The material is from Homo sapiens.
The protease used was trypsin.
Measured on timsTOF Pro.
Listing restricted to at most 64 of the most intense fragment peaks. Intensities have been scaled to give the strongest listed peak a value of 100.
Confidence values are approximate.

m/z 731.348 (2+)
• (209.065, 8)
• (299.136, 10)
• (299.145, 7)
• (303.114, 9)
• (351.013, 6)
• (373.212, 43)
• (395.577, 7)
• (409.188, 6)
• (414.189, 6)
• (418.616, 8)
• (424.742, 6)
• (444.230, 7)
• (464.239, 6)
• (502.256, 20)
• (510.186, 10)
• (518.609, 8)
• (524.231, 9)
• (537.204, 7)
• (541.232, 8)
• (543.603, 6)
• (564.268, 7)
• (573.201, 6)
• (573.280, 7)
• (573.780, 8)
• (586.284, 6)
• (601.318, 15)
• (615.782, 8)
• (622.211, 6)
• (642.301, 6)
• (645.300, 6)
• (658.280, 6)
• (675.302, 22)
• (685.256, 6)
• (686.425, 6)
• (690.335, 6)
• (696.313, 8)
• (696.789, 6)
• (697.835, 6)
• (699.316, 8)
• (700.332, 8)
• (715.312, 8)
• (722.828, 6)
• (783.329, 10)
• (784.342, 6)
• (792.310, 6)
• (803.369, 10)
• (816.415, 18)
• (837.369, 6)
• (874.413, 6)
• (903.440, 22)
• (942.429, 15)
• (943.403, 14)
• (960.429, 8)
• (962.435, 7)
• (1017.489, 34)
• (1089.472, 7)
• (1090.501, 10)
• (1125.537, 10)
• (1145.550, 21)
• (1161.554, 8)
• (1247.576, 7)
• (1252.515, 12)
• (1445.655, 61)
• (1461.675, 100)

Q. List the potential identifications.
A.
1. GASTQNSNTVEPEK - 0.99

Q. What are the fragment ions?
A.
mz,ion
299.136,b4-H2O
373.212,y3
502.256,y4
541.232,b6-H2O
564.268,y10-H2O++
573.280,y10++
573.780,y10++ 13C
601.318,y5
722.828,p-NH3++
816.415,y7
903.440,y8
942.429,b10-H2O
943.403,b10-NH3
960.429,b10
1017.489,y9
1089.472,b11
1145.550,y10

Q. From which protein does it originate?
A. Receptor-type tyrosine-protein phosphatase T (PTPRT, O14522), residues 726 to 739.

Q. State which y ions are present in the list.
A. y3, y4, y5, y7, y8, y9 and y10.

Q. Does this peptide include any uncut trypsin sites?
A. No, none.